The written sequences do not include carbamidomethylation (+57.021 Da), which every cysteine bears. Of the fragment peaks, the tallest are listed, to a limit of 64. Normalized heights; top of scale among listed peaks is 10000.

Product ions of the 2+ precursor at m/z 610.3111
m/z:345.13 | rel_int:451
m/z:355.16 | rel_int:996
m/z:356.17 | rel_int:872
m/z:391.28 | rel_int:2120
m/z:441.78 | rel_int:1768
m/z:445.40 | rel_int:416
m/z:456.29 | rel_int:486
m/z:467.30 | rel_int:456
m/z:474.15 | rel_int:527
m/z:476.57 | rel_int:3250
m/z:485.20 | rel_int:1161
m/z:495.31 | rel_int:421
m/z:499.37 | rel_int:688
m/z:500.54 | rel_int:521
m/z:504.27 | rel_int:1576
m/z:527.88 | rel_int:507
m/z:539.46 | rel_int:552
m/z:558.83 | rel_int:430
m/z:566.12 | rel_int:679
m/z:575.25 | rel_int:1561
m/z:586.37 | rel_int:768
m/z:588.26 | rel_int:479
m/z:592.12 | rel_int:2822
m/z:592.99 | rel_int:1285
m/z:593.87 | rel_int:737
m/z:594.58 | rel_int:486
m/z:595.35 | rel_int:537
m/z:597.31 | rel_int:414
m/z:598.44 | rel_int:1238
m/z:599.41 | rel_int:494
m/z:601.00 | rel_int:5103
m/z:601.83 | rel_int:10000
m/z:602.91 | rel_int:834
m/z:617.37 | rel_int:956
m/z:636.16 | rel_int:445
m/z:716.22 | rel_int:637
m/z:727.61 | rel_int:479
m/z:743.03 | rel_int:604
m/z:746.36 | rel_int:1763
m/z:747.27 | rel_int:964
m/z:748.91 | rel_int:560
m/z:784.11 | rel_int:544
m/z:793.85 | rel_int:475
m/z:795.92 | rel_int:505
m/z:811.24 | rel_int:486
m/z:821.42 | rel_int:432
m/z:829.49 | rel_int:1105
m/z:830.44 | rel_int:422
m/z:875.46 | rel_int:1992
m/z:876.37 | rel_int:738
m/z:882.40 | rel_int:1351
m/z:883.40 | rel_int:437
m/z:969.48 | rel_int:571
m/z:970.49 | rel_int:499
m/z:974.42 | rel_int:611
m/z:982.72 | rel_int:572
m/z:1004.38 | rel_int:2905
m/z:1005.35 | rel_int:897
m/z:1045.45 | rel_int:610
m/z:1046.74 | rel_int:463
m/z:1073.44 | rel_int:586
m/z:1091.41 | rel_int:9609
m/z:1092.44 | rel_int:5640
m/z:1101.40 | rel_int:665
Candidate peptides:
1) KSEEELISER	99%
PTMs: none; Elemental formula: C50H86N14O21; Explained intensity: 50%; Bonds covered: 8 of 9; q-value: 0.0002; Source protein: malate dehydrogenase (NADP(+)) (KP509_19G013200, A0A8T2SM15); Species: Ceratopteris richardii
Interpreted peaks: 345.13 (b3) | 391.28 (y3) | 456.29 (b4-H2O) | 474.15 (b4) | 504.27 (y4) | 575.25 (a5) | 586.37 (b5-NH3) | 601.00 (prec-H2O^2) | 617.37 (y5) | 716.22 (b6) | 746.36 (y6) | 747.27 (y6 13C) | 829.49 (b7) | 830.44 (b7 13C) | 875.46 (y7) | 876.37 (y7 13C) | 1004.38 (y8) | 1005.35 (y8 13C) | 1045.45 (b9) | 1073.44 (y9-H2O) | 1091.41 (y9) | 1092.44 (y9 13C)

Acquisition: Organism: Ceratopteris richardii. The sample: run type: fraction series; material: frond extract; extract: native extract, size exclusion chromatography. Digestion enzyme: trypsin. The instrument used was Orbitrap Fusion. Fragments were measured at unit resolution, so match them within 0.5 m/z.